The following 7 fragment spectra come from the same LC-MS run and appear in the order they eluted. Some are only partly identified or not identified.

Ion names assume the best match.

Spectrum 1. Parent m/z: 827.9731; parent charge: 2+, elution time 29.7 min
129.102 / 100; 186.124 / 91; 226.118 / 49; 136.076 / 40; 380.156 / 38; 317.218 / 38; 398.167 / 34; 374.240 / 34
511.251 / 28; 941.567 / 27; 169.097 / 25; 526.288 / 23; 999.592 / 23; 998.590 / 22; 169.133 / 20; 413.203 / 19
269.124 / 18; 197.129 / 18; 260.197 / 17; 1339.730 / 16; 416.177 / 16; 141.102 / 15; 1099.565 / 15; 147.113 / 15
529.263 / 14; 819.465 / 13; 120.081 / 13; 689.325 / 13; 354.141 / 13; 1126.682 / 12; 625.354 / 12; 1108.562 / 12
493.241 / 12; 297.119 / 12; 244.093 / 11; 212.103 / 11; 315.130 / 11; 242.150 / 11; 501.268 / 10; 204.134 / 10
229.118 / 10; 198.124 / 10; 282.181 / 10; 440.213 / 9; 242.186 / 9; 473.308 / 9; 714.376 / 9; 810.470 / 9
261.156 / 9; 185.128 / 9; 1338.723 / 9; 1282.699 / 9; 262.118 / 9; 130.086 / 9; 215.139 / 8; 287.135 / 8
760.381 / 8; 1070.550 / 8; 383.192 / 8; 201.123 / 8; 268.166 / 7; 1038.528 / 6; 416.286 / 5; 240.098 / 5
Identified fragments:
  260.20 y2 +KI
  317.22 y3 +G
  416.29 y4 +V
  941.57 y9
  1126.68 y10 +K(+57.02)
  244.09 b3 +EGG
  315.13 b4 +A
  416.18 b5 +T
  529.26 b6 +L
  714.38 b7 +K(+57.02)
  1338.72 b13
  242.19 y2-H2O
  297.12 b4-H2O
  398.17 b5-H2O
  511.25 b6-H2O
  1108.56 b11-H2O
  287.14 a4
  501.27 a6
  819.47 p-NH3++
  413.20 internal PSID
  526.29 internal PSIDL
  625.35 internal PSIDLV
Interpretation: EGGATLK(+57.02)PSIDLVGKI
Probability correct: 0.75

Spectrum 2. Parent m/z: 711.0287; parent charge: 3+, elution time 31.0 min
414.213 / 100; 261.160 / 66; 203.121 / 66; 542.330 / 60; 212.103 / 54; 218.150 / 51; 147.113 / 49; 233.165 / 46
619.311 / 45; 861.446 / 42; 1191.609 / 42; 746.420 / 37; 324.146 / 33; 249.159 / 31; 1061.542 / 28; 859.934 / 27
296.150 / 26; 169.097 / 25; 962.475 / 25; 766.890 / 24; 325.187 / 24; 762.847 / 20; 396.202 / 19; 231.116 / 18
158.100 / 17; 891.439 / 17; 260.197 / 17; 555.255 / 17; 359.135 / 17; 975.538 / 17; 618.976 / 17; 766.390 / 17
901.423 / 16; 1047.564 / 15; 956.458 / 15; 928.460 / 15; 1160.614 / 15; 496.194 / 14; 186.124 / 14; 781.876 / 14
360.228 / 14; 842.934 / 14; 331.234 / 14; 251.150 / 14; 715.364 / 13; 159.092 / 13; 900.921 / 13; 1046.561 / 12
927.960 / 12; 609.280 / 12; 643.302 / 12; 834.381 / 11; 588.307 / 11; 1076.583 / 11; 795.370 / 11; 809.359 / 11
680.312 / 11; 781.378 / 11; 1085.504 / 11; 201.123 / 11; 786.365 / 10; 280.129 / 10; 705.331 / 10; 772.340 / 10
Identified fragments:
  147.11 y1 +K
  218.15 y2 +A
  331.23 y3 +I
  542.33 y5 +PN
  746.42 y7 +GF
  861.45 y8 +D
  1046.56 y9 +K(+57.02)
  588.31 y10++ +E
  766.39 y14++
  927.96 y16++ +HW
  618.98 y16+++
  414.21 b3 +YLH
  772.34 b6 +WGD
  956.46 b8 +LA
  1085.50 b9 +E
  795.37 b13++
  900.92 b15++ +PN
  201.12 y2-NH3
  396.20 b3-H2O
  786.37 b13-H2O++
  249.16 a2
  325.19 internal PNI
  359.14 internal WGD
  496.19 internal HWGD
  159.09 immonium W
  766.89 y14++ isotope
  901.42 b15++ isotope
  928.46 y16++ isotope
  1047.56 y9 isotope
Interpretation: YLHWGDLAEK(+57.02)DGFPNIAK
Probability correct: 0.90
Chemical formula: C99H143N25O28
Calculated monoisotopic mass: 2130.0534 Da
Bonds covered: 12 of 17
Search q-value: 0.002

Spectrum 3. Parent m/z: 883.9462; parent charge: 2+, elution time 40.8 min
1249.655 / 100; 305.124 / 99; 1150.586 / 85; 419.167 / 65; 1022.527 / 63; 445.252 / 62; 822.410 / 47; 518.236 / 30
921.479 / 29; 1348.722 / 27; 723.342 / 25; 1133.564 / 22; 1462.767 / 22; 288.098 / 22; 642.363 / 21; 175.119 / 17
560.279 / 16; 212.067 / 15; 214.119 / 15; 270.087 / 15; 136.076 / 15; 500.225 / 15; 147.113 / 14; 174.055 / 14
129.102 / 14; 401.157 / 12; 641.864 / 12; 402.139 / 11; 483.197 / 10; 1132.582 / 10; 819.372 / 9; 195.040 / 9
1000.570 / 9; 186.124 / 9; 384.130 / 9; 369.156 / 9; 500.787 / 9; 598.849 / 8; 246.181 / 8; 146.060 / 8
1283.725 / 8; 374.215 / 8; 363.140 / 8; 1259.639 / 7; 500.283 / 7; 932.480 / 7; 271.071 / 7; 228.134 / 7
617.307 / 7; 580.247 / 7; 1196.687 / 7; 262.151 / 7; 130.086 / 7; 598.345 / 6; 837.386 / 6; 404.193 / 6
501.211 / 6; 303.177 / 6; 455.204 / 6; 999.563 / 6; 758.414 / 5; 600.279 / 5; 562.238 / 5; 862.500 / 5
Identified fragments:
  175.12 y1 +R
  303.18 y2 +Q
  374.22 y3 +A
  445.25 y4 +A
  560.28 y5 +D
  723.34 y6 +Y
  822.41 y7 +V
  921.48 y8 +V
  1022.53 y9 +T
  1150.59 y10 +Q
  1249.66 y11 +V
  1348.72 y12 +V
  1462.77 y13 +N
  305.12 b2 +NW(+3.99)
  419.17 b3 +N
  518.24 b4 +V
  617.31 b5 +V
  1132.58 y10-H2O
  1133.56 y10-NH3
  288.10 b2-NH3
  401.16 b3-H2O
  402.14 b3-NH3
  500.23 b4-H2O
  501.21 b4-NH3
  600.28 b5-NH3
  186.12 internal NV-CO
  214.12 internal NV
  228.13 internal VQ
  404.19 internal W(+3.99)NV
  136.08 immonium Y
Interpretation: NW(+3.99)NVVQTVVYDAAQR
Probability correct: 0.90
Chemical formula: C77H119N23O25
Calculated monoisotopic mass: 1765.8747 Da
Bonds covered: 13 of 14
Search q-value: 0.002

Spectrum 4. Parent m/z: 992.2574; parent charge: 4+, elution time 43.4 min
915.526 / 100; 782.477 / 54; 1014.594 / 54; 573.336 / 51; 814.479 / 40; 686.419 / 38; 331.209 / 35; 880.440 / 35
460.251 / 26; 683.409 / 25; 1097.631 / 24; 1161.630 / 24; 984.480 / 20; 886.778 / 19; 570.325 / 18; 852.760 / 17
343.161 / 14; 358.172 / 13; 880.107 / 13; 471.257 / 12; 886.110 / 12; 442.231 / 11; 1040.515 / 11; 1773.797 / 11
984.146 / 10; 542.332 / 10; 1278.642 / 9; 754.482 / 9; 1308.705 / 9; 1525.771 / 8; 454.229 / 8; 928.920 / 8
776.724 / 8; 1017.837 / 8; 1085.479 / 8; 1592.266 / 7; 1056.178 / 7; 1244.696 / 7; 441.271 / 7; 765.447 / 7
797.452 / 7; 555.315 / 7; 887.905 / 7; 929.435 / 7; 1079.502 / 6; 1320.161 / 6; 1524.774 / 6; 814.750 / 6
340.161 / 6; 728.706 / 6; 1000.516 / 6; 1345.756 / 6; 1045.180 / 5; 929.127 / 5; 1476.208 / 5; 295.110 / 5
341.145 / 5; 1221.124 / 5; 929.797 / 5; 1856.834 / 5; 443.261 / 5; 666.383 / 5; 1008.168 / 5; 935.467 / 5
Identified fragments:
  331.21 y3 +GVR
  460.25 y4 +E
  573.34 y5 +L
  686.42 y6 +I
  814.48 y7 +Q
  915.53 y8 +T
  1014.59 y9 +V
  1161.63 y10 +M(+15.99)
  1308.71 y11 +F
  1524.77 y13 +DT
  1592.27 y29++
  358.17 b3 +KND
  471.26 b4 +I
  570.33 b5 +V
  683.41 b6 +L
  782.48 b7 +V
  728.71 b20+++
  776.72 b22+++ +SG
  1221.12 b23++ +L
  1278.64 b24++ +D
  852.76 b24+++
  935.47 b26+++ +TF
  1476.21 b27++ +M(+15.99)
  797.45 y7-NH3
  1097.63 y10-CH4SO
  1244.70 y11-CH4SO
  1345.76 y12-CH4SO
  340.16 b3-H2O
  341.15 b3-NH3
  454.23 b4-NH3
  666.38 b6-NH3
  765.45 b7-NH3
  1320.16 b25-H2O++
  443.26 a4
  542.33 a5
  754.48 a7
  295.11 internal FM(+15.99)
  343.16 internal NDI
  441.27 internal DIVL
  442.23 internal NDIV
  1525.77 y13 isotope
Interpretation: KNDIVLVPIGC(+57.02)TENHGLHAN(+0.98)SGLDTFM(+15.99)VTQILEGVR as its M+1 isotope
Probability correct: 0.50
Next best: KNDIVLVPIGC(+57.02)TEN(+0.98)HGLHANSGLDTFM(+15.99)VTQILEGVR as its M+1 isotope (prob. 0.35)

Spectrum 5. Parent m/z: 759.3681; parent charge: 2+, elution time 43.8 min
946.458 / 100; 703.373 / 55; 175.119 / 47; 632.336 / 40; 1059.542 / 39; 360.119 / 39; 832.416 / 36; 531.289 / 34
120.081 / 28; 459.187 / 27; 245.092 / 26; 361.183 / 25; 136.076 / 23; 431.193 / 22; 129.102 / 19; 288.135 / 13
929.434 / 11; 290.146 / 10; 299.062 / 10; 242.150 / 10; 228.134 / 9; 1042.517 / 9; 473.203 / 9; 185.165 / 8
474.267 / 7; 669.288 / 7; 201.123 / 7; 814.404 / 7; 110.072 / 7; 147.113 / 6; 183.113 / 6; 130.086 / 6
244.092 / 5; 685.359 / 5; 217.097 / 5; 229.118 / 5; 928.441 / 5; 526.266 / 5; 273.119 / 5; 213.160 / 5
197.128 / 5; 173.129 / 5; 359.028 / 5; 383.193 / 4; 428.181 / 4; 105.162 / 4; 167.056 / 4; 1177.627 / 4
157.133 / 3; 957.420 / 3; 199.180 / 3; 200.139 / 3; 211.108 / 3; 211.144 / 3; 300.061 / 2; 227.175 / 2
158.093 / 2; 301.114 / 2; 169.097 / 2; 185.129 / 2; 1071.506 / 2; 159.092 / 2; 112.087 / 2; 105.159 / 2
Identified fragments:
  175.12 y1 +R
  290.15 y2 +D
  361.18 y3 +A
  474.27 y4 +L
  531.29 y5 +G
  632.34 y6 +T
  703.37 y7 +A
  832.42 y8 +E
  946.46 y9 +N
  1059.54 y10 +L
  245.09 b2 +N(-17.03)F
  360.12 b3 +D
  459.19 b4 +V
  158.09 y1-NH3
  273.12 y2-NH3
  685.36 y7-H2O
  814.40 y8-H2O
  928.44 y9-H2O
  929.43 y9-NH3
  1042.52 y10-NH3
  669.29 b6-NH3
  217.10 a2
  431.19 a4
  157.13 internal LA-CO
  185.13 internal LA
  185.17 internal VL-CO
  200.14 internal LN-CO
  213.16 internal VL
  228.13 internal LN
  242.15 internal GLA
  244.09 internal NE
  112.09 immonium R-NH3
  120.08 immonium F
Interpretation: N(-17.03)FDVLNEATGLADR
Probability correct: 0.75

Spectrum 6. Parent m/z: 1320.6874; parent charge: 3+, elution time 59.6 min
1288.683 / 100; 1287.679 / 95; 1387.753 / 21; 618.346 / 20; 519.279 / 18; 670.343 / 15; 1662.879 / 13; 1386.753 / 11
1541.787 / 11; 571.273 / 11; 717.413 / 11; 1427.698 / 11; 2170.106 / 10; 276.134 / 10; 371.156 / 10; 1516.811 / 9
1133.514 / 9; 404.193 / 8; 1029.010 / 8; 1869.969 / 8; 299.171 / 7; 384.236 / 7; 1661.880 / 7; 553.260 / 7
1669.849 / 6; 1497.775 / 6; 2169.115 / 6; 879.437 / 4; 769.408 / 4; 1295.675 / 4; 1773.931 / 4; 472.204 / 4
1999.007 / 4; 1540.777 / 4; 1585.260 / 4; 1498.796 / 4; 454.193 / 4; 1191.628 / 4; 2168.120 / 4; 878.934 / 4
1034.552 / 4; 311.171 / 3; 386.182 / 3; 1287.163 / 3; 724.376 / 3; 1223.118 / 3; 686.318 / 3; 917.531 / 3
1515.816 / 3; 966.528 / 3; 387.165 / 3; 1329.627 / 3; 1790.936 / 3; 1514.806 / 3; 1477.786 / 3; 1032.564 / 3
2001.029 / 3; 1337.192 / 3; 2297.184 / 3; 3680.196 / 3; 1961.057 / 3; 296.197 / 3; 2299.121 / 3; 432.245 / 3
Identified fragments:
  432.25 y4
  519.28 y5 +S
  618.35 y6 +V
  717.41 y7 +V
  917.53 y9 +TV
  1032.56 y10 +D
  1287.68 y13 +PSA
  1386.75 y14 +V
  1514.81 y15 +Q
  1661.88 y16 +F
  1427.70 b13
  1540.78 b14 +I
  1669.85 b15 +Q(+0.98)
  878.93 b16++ +S
  1869.97 b17 +I
  1999.01 b18 +E
  2169.12 b20 +GI
  2297.18 b21 +Q
  1497.78 y15-NH3
  1516.81 y29-H2O++
  686.32 b6-H2O
  276.13 internal QF
  296.20 internal PVV
  299.17 internal GIQ
  371.16 internal PSAD
  404.19 internal QFQ
  472.20 internal PSADT
  571.27 internal PSADTV
  879.44 b16++ isotope
  1288.68 y13 isotope
  1387.75 y14 isotope
  1515.82 y15 isotope
  1541.79 b14 isotope
  1662.88 y16 isotope
  2170.11 b20 isotope
Interpretation: DLQM(+15.99)SLGFSHPVVIQ(+0.98)SIEGIQFQVPSADTVVVSGIDK as its M+2 isotope
Probability correct: 0.75
Next best: DLQM(+15.99)SLGFSHPVVIQSIEGIQFQVPSADTVVVSGIDK as its M+3 isotope (prob. 0.10)

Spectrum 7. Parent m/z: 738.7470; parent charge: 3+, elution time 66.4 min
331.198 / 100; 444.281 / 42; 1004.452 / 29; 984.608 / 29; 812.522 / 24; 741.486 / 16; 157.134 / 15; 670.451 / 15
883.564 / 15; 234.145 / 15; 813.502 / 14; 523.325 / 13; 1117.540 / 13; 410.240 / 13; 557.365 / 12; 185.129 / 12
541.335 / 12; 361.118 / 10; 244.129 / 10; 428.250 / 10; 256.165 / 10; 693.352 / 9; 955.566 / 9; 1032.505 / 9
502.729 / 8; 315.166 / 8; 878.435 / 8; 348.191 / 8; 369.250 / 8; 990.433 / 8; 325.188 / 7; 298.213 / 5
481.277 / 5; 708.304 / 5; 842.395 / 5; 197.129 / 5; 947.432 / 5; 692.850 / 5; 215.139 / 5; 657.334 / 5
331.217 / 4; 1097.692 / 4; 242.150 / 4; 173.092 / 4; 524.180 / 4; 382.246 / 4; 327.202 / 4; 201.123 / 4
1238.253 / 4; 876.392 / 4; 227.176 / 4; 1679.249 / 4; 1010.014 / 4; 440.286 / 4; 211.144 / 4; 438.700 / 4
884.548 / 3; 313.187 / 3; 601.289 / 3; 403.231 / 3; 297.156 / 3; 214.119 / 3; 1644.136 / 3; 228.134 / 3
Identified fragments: none
Interpretation: no reliable match

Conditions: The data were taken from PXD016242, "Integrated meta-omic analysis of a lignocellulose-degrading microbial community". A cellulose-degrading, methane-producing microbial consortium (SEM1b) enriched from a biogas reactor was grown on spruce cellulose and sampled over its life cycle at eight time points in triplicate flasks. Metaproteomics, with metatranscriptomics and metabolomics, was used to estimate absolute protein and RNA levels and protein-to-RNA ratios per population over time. Sample conditions: organism: SEM1b microbial consortium (Ruminiclostridium thermocellum, Coprothermobacter proteolyticus, Methanothermobacter thermautotrophicus and others); material: cells from culture; medium: spruce cellulose medium; time: 13 h. Protein digestion was performed with trypsin. Setup: Q Exactive, HCD.